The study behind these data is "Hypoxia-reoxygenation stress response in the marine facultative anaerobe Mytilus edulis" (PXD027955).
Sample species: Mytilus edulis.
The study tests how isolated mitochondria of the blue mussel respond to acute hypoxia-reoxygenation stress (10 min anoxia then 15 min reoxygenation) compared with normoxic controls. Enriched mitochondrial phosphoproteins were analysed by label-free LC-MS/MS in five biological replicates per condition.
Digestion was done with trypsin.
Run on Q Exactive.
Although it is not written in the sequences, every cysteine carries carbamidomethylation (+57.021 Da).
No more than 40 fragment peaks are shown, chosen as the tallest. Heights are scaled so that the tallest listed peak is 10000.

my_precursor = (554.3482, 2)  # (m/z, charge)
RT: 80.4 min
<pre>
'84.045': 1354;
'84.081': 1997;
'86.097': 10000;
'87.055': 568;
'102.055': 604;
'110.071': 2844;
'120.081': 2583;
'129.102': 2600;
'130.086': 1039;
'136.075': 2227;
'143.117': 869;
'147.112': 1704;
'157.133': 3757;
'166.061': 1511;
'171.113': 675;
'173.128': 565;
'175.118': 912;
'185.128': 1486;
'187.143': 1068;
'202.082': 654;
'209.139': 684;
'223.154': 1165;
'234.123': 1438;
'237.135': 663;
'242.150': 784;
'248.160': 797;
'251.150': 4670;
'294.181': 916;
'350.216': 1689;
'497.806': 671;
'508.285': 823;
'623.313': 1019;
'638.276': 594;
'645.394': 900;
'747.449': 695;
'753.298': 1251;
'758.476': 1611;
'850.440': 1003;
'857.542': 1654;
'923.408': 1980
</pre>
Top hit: LHVLGLNITK, probability 99%
Calculated monoisotopic mass: 1106.6812 Da
Intensity explained: 59%
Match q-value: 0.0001
Assigned peaks: 147.112 [y1]; 248.160 [y2]; 645.394 [y6]; 758.476 [y7]; 857.542 [y8]; 497.806 [y9(2+)]; 251.150 [b2]; 350.216 [b3]; 747.449 [b7]; 129.102 [y1-H2O]; 130.086 [y1-NH3]; 223.154 [a2]; 143.117 [int LG-CO]; 171.113 [int LG]; 209.139 [int HV-CO]; 237.135 [int HV]; 84.081 [K-NH3 immonium]; 86.097 [L/I immonium]; 87.055 [N immonium]; 110.071 [H immonium]